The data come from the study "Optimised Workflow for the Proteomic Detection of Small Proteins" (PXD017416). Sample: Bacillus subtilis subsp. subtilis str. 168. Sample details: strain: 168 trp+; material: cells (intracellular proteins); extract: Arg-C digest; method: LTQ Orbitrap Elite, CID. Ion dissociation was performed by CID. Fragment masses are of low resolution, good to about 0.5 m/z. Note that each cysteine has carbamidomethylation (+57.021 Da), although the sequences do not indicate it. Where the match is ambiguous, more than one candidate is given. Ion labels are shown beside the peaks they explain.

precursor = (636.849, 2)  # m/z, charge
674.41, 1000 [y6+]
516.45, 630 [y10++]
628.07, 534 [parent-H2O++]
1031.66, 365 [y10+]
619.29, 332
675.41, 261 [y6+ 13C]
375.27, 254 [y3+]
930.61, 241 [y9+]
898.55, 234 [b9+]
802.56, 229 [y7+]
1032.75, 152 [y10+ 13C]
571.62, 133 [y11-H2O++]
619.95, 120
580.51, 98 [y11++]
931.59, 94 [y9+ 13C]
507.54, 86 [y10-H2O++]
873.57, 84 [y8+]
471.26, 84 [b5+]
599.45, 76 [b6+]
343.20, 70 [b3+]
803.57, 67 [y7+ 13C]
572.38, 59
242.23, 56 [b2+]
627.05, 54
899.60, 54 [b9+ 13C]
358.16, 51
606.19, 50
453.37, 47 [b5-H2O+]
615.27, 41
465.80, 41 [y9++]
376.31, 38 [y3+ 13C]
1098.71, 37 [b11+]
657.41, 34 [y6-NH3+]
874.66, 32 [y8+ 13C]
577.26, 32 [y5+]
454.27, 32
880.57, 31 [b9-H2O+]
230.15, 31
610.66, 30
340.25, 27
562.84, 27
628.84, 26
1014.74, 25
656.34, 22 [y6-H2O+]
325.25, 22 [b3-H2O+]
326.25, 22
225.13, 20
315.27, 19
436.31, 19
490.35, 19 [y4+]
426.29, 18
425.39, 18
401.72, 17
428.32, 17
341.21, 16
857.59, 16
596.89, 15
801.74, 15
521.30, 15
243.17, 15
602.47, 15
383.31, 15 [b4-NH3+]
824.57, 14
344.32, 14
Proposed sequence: LQTGAKPSDTVR (confident, 99%)
Modifications: none
Elemental formula: C53H93N17O19
Calculated monoisotopic mass: 1271.6834 Da
Backbone bonds with an ion: 10 of 11
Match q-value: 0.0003
From protein: Small ribosomal subunit protein bS16 (rpsP, P21474)
Location: 60-71
Organism: Bacillus subtilis
Precursor neutral mass: 1271.683 Da
Peptide ends: one end was not made by the enzyme
Residues the ladder does not order: T10-V11